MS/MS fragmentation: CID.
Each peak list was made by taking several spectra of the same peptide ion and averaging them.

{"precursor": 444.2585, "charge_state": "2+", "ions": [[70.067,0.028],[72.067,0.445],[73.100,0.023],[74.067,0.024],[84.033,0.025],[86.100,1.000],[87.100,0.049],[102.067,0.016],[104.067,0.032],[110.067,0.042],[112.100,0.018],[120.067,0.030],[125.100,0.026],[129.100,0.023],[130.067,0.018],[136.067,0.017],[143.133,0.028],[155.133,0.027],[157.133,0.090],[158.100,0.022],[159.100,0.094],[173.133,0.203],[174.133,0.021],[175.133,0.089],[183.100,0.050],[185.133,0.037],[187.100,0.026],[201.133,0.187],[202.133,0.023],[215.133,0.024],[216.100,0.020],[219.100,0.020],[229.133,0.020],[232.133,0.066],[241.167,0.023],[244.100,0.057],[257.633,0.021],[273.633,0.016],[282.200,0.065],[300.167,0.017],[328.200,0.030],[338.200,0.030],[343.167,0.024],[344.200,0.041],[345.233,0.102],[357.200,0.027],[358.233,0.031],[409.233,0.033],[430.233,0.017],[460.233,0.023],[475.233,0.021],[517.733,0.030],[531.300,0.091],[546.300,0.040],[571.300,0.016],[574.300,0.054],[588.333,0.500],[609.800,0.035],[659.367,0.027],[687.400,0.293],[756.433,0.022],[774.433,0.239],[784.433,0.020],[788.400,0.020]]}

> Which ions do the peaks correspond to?
* 232.133 = y2
* 345.233 = y3
* 531.300 = y4
* 588.333 = y5
* 687.400 = y6
* 344.200 = y6²⁺
* 774.433 = y7
* 357.200 = b4
* 328.200 = y3-NH3
* 257.633 = y4-NH3²⁺
* 571.300 = y5-NH3
* 756.433 = y7-H2O
* 173.133 = a2
* 174.133 = a2+i

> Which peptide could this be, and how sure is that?
LSVGWLGR [99%]

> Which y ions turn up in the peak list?
y2, y3, y4, y5, y6 and y7.

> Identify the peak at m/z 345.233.
m/z 345.233 is y3: the last 3 residues (LGR), charge 1+.

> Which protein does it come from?
Histidine ammonia-lyase (Hal, P21213), residues 22 to 29.

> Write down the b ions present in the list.
b4.